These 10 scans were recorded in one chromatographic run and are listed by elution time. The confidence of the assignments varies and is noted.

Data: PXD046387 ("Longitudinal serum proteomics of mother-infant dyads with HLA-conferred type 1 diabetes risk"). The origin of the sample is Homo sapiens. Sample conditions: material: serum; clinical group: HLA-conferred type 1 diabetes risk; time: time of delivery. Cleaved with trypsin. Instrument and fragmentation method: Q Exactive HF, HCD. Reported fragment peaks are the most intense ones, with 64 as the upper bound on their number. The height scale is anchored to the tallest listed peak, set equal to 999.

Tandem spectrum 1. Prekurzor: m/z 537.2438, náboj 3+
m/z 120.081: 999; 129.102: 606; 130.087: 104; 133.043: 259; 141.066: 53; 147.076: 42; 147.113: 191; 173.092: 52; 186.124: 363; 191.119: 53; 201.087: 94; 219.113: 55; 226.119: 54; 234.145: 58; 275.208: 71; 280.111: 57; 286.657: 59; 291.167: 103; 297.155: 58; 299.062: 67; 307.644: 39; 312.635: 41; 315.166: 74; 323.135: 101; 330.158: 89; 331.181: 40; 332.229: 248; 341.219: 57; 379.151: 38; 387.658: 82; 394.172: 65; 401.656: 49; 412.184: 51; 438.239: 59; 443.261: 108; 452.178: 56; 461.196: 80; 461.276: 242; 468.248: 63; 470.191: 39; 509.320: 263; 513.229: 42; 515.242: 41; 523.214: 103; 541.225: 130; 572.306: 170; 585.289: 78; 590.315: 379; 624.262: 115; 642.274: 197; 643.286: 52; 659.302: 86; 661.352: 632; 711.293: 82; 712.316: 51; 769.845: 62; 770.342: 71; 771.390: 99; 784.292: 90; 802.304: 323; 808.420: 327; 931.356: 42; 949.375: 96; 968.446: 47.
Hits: {"ADD(-h2o)KETC(cam)FAEEGKK": "toss-up, 40%", "AD(-h2o)DKETC(cam)FAEEGKK": "toss-up, 40%"}
Organism: Homo sapiens; Precursor neutral mass: 1608.710 Da
Identified fragments, assuming the first: 120.08 (imm F); 661.35 (y6); 129.10 (y1-H2O); 590.32 (y5); 186.12 (internal GK); 808.42 (y7); 802.30 (b7); 133.04 (imm C(cam)); 332.23 (y3); 461.28 (y4); 642.27 (b6); 147.11 (y1); 572.31 (y5-H2O); 541.23 (b5); 624.26 (b6-H2O); 443.26 (y4-H2O); 130.09 (y1-NH3); 523.21 (b5-H2O); 949.38 (b8); 201.09 (internal AE); 784.29 (b7-H2O); 315.17 (internal EGK); 770.34 (y13++ isotope); 275.21 (y2); 394.17 (b4-H2O); 769.85 (y13++); 286.66 (y5-H2O++); 297.16 (internal EGK-H2O); 219.11 (internal FA); 226.12 (internal D(-h2o)K); 191.12 (internal FA-CO); 173.09 (internal AE-CO); 412.18 (b4); 401.66 (b7++); 968.45 (y8); 931.36 (b8-H2O); 513.23 (a5); 312.64 (b6-H2O++); 331.18 (y6++); 470.19 (internal DD(-h2o)KE)

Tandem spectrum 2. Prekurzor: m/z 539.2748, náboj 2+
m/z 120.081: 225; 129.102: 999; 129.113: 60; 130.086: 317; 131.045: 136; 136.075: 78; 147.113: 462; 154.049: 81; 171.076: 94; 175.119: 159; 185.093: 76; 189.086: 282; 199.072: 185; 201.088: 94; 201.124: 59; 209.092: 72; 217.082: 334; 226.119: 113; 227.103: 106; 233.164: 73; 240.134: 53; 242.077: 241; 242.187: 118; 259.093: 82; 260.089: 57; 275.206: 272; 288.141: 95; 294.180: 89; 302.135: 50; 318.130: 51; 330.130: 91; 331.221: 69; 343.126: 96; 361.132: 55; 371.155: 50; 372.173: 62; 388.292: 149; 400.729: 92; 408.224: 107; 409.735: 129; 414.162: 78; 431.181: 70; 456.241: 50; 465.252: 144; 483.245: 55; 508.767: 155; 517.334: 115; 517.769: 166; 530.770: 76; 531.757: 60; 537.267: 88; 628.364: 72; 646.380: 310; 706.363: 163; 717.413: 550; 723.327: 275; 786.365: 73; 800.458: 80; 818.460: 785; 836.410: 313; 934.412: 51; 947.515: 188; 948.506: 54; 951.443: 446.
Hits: {"(carb)-SETAEELKK": "very likely, 90%"}
Molecular formula: C44H76N12O19; Precursor mass error: +0.1 ppm; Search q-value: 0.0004; Organism: Homo sapiens; Precursor neutral mass: 1076.535 Da
Identified fragments: 129.10 (y1-H2O); 818.46 (y7); 717.41 (y6); 147.11 (y1); 130.09 (y1-NH3); 646.38 (y5); 275.21 (y2); 242.08 (b2-H2O); 947.52 (y8); 388.29 (y3); 465.25 (y8-H2O++); 131.05 (b1); 409.74 (y7++); 242.19 (internal LK); 517.33 (y4); 343.13 (b3-H2O); 201.09 (internal AE); 400.73 (y7-H2O++); 330.13 (internal AEE); 259.09 (internal EE); 800.46 (y7-H2O); 414.16 (b4-H2O); 628.36 (y5-H2O); 431.18 (internal ETAE); 260.09 (b2); 361.13 (b3); 302.14 (internal ETA)

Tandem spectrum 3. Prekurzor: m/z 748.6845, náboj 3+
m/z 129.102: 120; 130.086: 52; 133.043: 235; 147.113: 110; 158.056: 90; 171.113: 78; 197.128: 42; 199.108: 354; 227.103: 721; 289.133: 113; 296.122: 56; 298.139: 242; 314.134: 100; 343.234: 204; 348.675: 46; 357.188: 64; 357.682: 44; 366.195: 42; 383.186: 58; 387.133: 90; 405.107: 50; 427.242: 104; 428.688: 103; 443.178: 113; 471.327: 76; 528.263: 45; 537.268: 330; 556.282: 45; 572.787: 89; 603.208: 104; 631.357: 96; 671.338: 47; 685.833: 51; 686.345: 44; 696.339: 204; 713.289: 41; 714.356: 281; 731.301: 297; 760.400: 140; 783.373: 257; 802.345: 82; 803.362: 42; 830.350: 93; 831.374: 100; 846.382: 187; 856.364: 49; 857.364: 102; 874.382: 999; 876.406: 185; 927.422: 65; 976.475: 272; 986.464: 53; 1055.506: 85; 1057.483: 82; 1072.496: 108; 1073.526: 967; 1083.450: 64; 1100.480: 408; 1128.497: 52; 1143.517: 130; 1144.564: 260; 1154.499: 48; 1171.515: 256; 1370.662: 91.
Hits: {"(carb)-NLREGTC(cam)PEAPTDEC(cam)KPVK": "very likely, 85%"}
Molecular formula: C91H150N28O34S2; Precursor mass error: +0.3 ppm; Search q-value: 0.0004; Organism: Homo sapiens; Precursor neutral mass: 2243.032 Da
Identified fragments: 874.38 (b7); 1073.53 (y9); 227.10 (internal PE); 1100.48 (b9); 199.11 (internal PT); 537.27 (y9++); 731.30 (internal PTDEC(cam)K); 714.36 (b6); 976.48 (y8); 1144.56 (y10); 1171.52 (b10); 298.14 (internal PEA); 133.04 (imm C(cam)); 696.34 (b6-H2O); 343.23 (y3); 760.40 (y6); 1143.52 (a10); 129.10 (y1-H2O); 289.13 (internal C(cam)K); 443.18 (internal PTDE); 147.11 (y1); 603.21 (internal PTDEC(cam)); 427.24 (b3); 428.69 (b7-H2O++); 857.36 (b7-NH3); 314.13 (internal PTD); 631.36 (y5); 1370.66 (y12); 387.13 (internal C(cam)PE); 158.06 (b1); 572.79 (y10++); 171.11 (internal PT-CO); 471.33 (y4); 1083.45 (b9-NH3); 296.12 (internal PTD-H2O); 130.09 (y1-NH3); 685.83 (y12++); 405.11 (internal DEC(cam)); 856.36 (b7-H2O); 1154.50 (b10-NH3); 348.68 (b6-H2O++); 556.28 (b4); 528.26 (y9-H2O++); 357.68 (b6++); 197.13 (internal PV)

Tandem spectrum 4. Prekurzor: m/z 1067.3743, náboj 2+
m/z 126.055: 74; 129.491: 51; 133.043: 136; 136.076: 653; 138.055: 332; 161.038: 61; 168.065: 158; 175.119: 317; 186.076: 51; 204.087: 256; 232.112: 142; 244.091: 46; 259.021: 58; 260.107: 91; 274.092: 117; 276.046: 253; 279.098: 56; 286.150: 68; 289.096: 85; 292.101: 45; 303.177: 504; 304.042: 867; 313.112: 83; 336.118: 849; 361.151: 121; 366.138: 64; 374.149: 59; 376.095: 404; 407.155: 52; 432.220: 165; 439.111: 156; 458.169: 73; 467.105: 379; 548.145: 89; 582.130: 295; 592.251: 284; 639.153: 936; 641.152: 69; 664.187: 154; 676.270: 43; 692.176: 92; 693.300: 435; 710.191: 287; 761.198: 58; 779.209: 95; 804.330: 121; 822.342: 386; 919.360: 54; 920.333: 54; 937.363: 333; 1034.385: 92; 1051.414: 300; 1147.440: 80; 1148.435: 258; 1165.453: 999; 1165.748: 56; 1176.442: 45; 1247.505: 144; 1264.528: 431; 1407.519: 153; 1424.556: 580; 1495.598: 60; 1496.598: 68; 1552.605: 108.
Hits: none found
Precursor neutral mass: 2132.734 Da

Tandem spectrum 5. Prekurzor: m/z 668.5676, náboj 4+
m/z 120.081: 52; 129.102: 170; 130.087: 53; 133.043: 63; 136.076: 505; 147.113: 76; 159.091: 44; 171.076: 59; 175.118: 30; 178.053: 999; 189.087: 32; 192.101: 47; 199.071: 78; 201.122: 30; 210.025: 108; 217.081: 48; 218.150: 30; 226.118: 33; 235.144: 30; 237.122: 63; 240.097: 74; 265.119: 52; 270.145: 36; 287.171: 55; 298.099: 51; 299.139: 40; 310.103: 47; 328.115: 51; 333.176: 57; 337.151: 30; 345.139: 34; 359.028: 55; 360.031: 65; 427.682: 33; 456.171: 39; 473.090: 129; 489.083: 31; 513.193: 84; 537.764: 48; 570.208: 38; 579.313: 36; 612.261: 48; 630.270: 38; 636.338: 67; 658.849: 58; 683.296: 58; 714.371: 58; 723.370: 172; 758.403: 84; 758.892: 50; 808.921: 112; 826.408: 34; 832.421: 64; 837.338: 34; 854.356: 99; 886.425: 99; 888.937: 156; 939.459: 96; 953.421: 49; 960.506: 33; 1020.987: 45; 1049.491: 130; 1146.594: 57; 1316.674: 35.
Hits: {"ESEQGVYTC(cam)TAQGIWKNEQKGEK with an M+1 precursor": "near certain, 99%"}
Molecular formula: C113H176N32O41S; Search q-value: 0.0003; Organism: Homo sapiens; Precursor neutral mass: 2670.241 Da (M+1 peak)
Identified fragments: 136.08 (imm Y); 129.10 (y1-H2O); 888.94 (y15++); 808.92 (y14++); 939.46 (y16++); 513.19 (b5-H2O); 758.40 (y13++); 199.07 (b2-H2O); 147.11 (y1); 832.42 (y7); 133.04 (imm C(cam)); 658.85 (y11++); 714.37 (y12-NH3++); 1146.59 (y9); 333.18 (y3); 130.09 (y1-NH3); 328.12 (b3-H2O); 217.08 (b2); 612.26 (b6-H2O); 1020.99 (y17++); 159.09 (imm W); 456.17 (b4-H2O); 630.27 (b6); 1316.67 (y11); 345.14 (internal SEQ); 960.51 (y8); 189.09 (a2)

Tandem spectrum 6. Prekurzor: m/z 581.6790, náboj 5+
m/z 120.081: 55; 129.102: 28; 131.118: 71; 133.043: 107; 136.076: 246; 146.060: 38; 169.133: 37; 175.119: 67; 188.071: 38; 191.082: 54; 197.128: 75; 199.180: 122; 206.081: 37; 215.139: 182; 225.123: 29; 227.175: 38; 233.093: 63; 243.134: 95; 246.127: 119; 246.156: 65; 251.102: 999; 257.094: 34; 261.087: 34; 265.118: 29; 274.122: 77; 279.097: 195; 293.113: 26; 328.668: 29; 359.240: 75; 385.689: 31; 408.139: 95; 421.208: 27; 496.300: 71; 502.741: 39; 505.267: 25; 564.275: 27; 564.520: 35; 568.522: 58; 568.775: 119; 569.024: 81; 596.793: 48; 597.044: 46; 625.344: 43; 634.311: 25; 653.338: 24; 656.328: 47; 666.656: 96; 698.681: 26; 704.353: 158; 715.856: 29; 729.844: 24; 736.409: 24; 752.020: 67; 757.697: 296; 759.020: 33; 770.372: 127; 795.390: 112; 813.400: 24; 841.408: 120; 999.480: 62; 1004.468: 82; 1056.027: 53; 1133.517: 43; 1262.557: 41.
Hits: {"DYELLC(cam)LD(-h2o)GTRKPVEEYANC(cam)HLAR": "toss-up, 50%", "DYELLC(cam)LDGT(-h2o)RKPVEEYANC(cam)HLAR": "long shot, 30%"}
Organism: Homo sapiens; Precursor neutral mass: 2903.359 Da
Identified fragments, assuming the first: 251.10 (a2); 757.70 (y19+++); 136.08 (imm Y); 279.10 (b2); 215.14 (internal EL-CO); 704.35 (y18+++); 770.37 (y6); 199.18 (internal LL-CO); 841.41 (y7); 246.13 (internal LC(cam)-CO); 795.39 (y20+++); 133.04 (imm C(cam)); 666.66 (y17+++); 243.13 (internal EL); 408.14 (b3); 1004.47 (y8); 274.12 (internal LC(cam)); 359.24 (y3); 197.13 (internal PV); 496.30 (y4); 175.12 (y1); 246.16 (y2); 999.48 (y17++); 1056.03 (y18++); 656.33 (y5); 1133.52 (y9); 1262.56 (y10); 502.74 (y8++); 227.18 (internal LL); 169.13 (internal PV-CO); 261.09 (b2-H2O); 385.69 (y6++); 265.12 (internal YE-CO); 328.67 (y5++); 225.12 (internal EL-H2O); 421.21 (y7++); 293.11 (internal YE); 634.31 (b5); 729.84 (y12++); 813.40 (b14-NH3++)

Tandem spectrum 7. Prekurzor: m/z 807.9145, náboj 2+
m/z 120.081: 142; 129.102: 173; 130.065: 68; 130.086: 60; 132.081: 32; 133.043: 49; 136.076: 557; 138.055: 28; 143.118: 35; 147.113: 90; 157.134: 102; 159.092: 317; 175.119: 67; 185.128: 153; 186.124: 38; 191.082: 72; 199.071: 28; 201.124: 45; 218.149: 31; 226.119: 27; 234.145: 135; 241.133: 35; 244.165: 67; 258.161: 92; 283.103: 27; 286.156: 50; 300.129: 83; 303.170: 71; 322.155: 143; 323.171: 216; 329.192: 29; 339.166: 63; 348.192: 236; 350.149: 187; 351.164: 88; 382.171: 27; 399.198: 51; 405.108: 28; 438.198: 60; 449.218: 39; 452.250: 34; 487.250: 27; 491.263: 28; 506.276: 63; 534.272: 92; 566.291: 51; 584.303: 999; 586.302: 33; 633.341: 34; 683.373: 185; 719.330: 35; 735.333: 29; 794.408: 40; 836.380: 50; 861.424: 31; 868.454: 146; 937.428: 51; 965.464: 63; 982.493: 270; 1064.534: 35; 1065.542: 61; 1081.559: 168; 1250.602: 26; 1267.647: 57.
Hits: {"ALYWVNGQVPD(-h2o)GVSK": "very likely, 85%"}
Molecular formula: C75H111N19O21; Precursor mass error: -3.6 ppm; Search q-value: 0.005; Organism: Homo sapiens; Precursor neutral mass: 1613.814 Da
Identified fragments: 584.30 (y6); 136.08 (imm Y); 159.09 (imm W); 982.49 (y10); 348.19 (b3); 350.15 (internal YW); 683.37 (y7); 129.10 (y1-H2O); 1081.56 (y11); 185.13 (b2); 868.45 (y9); 322.16 (internal YW-CO); 234.15 (y2); 157.13 (a2); 534.27 (b4); 258.16 (internal WV-CO); 147.11 (y1); 351.16 (internal VPD(-h2o)G); 300.13 (internal NGQ); 506.28 (a4); 965.46 (y10-NH3); 130.09 (y1-NH3); 438.20 (internal PD(-h2o)GVS); 1267.65 (y12); 566.29 (y6-H2O); 399.20 (internal VNGQ); 286.16 (internal WV); 794.41 (y8-NH3); 449.22 (internal YWV); 1064.53 (y11-NH3); 633.34 (b5); 487.25 (y5)

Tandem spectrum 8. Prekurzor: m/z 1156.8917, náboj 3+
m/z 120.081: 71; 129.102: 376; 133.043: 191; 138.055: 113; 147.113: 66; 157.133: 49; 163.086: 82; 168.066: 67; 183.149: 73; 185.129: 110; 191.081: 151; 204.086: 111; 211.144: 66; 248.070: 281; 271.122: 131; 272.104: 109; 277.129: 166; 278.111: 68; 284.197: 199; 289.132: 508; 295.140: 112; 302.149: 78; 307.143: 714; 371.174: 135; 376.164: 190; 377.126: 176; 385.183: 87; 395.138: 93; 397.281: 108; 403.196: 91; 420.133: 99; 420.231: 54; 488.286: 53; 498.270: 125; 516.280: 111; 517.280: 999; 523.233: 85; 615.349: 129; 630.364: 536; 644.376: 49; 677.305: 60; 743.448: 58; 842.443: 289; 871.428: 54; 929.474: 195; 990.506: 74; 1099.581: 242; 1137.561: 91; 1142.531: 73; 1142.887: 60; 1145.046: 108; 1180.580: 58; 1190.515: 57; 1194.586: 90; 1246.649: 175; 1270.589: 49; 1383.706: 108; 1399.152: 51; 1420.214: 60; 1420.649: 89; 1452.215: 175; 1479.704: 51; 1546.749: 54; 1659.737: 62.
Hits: {"(carb)-FSC(cam)KPGFTIVGPNSVQC(cam)YHFGLSPDLPIC(cam)K": "toss-up, 60%", "FSC(cam)K(carb)PGFTIVGPNSVQC(cam)YHFGLSPDLPIC(cam)K": "long shot, 5%"}
Precursor neutral mass: 3467.653 Da
Identified fragments, assuming the first: 517.28 (y4); 307.14 (y2); 630.36 (y5); 289.13 (y2-H2O); 129.10 (y1-H2O); 842.44 (y7); 248.07 (internal SC(cam)); 1099.58 (y10); 929.47 (y8); 133.04 (imm C(cam)); 376.16 (internal SC(cam)K); 1452.22 (y26++); 1246.65 (y11); 191.08 (b1); 371.17 (internal PIC(cam)); 615.35 (internal PGFTIV); 516.28 (internal PGFTI); 1383.71 (y12); 1145.05 (y20++); 420.13 (b3-H2O); 403.20 (y3-NH3); 1194.59 (y21++); 163.09 (a1); 302.15 (internal PGF); 183.15 (internal LP-CO); 120.08 (imm F); 278.11 (b2); 147.11 (y1); 211.14 (internal LP); 1180.58 (b10); 420.23 (y3); 1270.59 (b22++)

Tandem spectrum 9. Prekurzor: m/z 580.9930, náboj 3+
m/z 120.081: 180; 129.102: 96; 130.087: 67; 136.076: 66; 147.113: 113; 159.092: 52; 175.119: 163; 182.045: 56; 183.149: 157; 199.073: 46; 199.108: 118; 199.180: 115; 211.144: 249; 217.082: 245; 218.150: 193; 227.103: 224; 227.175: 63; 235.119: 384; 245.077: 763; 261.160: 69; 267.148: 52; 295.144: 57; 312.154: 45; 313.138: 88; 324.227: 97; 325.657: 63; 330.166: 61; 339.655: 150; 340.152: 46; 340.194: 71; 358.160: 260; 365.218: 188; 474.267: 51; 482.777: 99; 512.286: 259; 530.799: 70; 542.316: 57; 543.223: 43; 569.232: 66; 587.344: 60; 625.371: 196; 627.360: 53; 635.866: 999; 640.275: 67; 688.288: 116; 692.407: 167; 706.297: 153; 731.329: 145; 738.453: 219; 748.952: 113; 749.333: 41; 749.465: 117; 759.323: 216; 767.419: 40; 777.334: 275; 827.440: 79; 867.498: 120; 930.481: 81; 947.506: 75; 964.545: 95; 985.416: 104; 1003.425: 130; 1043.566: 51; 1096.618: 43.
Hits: {"N(deam)ELIPLIYLENPRR": "near certain, 98%"}
Molecular formula: C79H129N21O23; Precursor mass error: +0.1 ppm; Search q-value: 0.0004; Organism: Homo sapiens; Precursor neutral mass: 1739.957 Da
Identified fragments: 635.87 (y10++); 245.08 (b2); 358.16 (b3); 217.08 (a2); 692.41 (y11++); 175.12 (y1); 748.95 (y12++); 324.23 (internal LIP); 930.48 (y7-NH3); 947.51 (y7); 530.80 (y8++); 136.08 (imm Y); 330.17 (a3); 587.34 (y9++); 542.32 (y4); 627.36 (y10-NH3++); 1043.57 (y8-NH3); 340.15 (b3-H2O); 767.42 (y6-NH3)

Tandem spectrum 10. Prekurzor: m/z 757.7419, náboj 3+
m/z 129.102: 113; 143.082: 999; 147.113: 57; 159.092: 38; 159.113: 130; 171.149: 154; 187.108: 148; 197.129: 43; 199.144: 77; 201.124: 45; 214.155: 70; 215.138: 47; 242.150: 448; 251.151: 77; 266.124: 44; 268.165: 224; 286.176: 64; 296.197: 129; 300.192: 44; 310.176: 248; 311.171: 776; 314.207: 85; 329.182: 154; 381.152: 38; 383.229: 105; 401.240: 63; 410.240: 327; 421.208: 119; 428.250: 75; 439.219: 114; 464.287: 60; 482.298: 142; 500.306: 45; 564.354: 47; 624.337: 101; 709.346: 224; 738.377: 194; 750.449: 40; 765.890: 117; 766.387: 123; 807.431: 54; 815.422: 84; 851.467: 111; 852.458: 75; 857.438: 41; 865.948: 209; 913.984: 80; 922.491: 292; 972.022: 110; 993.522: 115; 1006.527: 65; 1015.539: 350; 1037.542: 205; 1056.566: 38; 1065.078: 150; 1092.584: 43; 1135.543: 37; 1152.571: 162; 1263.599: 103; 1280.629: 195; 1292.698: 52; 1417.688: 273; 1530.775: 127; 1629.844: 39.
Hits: {"(carb)-VVSVLTVLHQDWLNGKEYK": "very likely, 85%"}
Molecular formula: C104H163N27O30; Precursor mass error: -0.9 ppm; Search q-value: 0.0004; Precursor neutral mass: 2270.204 Da
Identified fragments: 143.08 (b1); 311.17 (b3-H2O); 242.15 (b2); 1015.54 (y17++); 410.24 (b4-H2O); 922.49 (y15++); 1417.69 (y11); 310.18 (y2); 268.17 (internal VSV-H2O); 709.35 (y11++); 865.95 (y14++); 1037.54 (y8); 1280.63 (y10); 738.38 (y6); 1152.57 (y9); 329.18 (b3); 1065.08 (y18++); 187.11 (internal VS); 159.11 (internal VS-CO); 296.20 (internal VLT-H2O); 1530.78 (y12); 766.39 (y12++ isotope); 421.21 (y3-H2O); 765.89 (y12++); 439.22 (y3); 129.10 (y1-H2O); 851.47 (y7); 972.02 (y16++); 1263.60 (y10-NH3); 624.34 (y5); 314.21 (internal VLT); 815.42 (y13++); 913.98 (y15-NH3++); 251.15 (internal LH); 428.25 (b4); 214.16 (a2); 1006.53 (y17-H2O++); 286.18 (internal VSV); 401.24 (internal SVLT); 147.11 (y1); 215.14 (internal LT); 201.12 (internal TV); 266.12 (internal HQ); 300.19 (internal SVL); 197.13 (internal LT-H2O); 857.44 (y14-NH3++); 1629.84 (y13); 381.15 (internal HQD); 159.09 (imm W); 1056.57 (y18-NH3++); 1135.54 (y9-NH3)